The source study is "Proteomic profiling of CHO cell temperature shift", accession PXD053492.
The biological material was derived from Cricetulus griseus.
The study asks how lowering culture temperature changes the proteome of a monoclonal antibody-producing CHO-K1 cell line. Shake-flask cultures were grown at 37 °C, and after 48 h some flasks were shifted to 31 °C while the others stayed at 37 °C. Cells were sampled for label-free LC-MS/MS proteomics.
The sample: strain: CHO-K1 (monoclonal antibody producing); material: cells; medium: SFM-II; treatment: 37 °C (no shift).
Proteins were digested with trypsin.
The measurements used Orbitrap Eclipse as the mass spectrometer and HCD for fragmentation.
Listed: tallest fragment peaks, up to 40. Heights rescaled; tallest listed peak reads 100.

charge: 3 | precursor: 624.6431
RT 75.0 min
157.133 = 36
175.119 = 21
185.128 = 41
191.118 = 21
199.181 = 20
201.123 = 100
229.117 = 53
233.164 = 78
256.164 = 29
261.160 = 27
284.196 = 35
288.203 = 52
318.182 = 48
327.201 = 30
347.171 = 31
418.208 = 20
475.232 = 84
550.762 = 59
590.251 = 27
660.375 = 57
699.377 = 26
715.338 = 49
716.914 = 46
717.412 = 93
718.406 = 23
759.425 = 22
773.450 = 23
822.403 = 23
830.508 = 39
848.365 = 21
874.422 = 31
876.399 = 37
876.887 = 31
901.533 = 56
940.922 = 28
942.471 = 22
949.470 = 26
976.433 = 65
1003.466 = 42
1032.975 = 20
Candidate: DLTLSEGDVHTLGC[+57.0215]GVAK (toss-up, 60%)
Peak assignments:
942.471  y9
715.338  y14 2+
822.403  y16 2+
229.117  b2
201.123  a2